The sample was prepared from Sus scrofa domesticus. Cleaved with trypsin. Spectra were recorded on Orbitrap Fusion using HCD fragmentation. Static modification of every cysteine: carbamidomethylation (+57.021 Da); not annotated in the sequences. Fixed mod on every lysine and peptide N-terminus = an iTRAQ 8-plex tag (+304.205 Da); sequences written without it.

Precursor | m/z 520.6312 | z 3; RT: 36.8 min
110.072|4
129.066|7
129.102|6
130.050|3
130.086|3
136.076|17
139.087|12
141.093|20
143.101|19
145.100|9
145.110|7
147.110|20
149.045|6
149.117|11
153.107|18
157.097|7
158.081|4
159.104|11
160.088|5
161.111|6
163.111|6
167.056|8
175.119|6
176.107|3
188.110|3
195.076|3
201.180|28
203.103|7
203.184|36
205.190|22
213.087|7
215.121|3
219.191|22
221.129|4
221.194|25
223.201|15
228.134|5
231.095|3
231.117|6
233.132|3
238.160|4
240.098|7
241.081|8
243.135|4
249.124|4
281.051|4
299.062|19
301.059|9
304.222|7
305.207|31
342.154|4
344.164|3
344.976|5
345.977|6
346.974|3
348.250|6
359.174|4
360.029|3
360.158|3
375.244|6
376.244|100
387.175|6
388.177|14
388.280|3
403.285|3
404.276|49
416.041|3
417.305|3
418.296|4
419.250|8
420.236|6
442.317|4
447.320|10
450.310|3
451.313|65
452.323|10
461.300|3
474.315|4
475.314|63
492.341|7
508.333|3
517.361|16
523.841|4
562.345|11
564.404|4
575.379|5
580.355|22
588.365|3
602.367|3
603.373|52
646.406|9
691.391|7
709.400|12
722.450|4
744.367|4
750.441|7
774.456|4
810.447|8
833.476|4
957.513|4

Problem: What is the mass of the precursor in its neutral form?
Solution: Neutral mass: 1558.872 Da; formula: (m/z − 1.00728) × 3.

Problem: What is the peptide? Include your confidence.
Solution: AVQFTEEK
Probability: 99%

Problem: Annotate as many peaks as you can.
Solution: 348.250 (a_1), 376.244 (b_1), 447.320 (a_2), 451.313 (y_1), 475.314 (b_2), 562.345 (y_2-H2O), 575.379 (a_3), 580.355 (y_2), 603.373 (b_3), 691.391 (y_3-H2O), 709.400 (y_3), 722.450 (a_4), 750.441 (b_4), 810.447 (y_4), 833.476 (b_5-H2O), 957.513 (y_5)